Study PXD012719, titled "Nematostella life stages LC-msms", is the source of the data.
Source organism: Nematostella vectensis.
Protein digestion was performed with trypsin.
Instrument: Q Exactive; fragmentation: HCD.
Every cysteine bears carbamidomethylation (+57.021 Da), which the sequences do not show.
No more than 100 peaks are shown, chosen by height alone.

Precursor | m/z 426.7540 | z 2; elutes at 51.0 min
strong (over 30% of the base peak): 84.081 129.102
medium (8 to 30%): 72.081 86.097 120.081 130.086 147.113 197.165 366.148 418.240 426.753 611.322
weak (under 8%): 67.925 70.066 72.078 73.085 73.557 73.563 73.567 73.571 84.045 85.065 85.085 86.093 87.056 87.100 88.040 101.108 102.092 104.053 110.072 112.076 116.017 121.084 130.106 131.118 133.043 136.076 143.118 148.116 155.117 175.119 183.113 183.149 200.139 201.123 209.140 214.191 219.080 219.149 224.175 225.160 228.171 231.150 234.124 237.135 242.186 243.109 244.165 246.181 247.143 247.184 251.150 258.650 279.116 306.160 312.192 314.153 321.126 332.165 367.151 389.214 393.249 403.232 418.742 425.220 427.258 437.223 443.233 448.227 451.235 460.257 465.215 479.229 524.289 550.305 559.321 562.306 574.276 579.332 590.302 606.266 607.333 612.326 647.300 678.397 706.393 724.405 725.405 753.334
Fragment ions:
mz,ion
84.081,imm. K-NH3
129.102,y1-H2O
72.081,imm. V
147.113,y1
86.097,imm. L/I
130.086,y1-NH3
120.081,imm. F
611.322,y5
418.240,precursor-NH3^2+
366.148,int. SMF
426.753,precursor^2+
724.405,y6
246.181,y2
219.149,int. FV-CO
101.108,a1
393.249,y3
219.080,int. SM
104.053,imm. M
418.742,precursor-NH3^2+ isotope
85.085,imm. K-NH3 isotope
427.258,precursor^2+ isotope
612.326,y5 isotope
314.153,int. ISM-H2O
465.215,int. SMFV
225.160,b2-NH3
242.186,b2
725.405,y6 isotope
224.175,b2-H2O
332.165,int. ISM
524.289,y4
130.106,y1-H2O isotope
214.191,a2
443.233,b4-NH3
590.302,b5-NH3
479.229,int. ISMF
247.143,int. FV
367.151,int. SMF isotope
228.171,y2-H2O
460.257,b4
279.116,int. MF
706.393,b6
87.100,imm. L/I isotope
183.113,int. IS-H2O
121.084,imm. F isotope
312.192,b3-NH3
678.397,a6
73.085,imm. V isotope
148.116,y1 isotope
247.184,y2 isotope
201.123,int. IS
Assignment: KISMFVK [confident]
Molecular formula: C40H69N9O9S; Theoretical neutral mass: 851.4939 Da; Precursor mass error: -0.5 ppm; Explained intensity: 85%; Cleavages seen: 6 of 6; Protein: Vitellogenin (NEMVEDRAFT_v1g205229, A7S177); Location: 838-844; Taxon: Nematostella vectensis; Neutral mass: 851.493 Da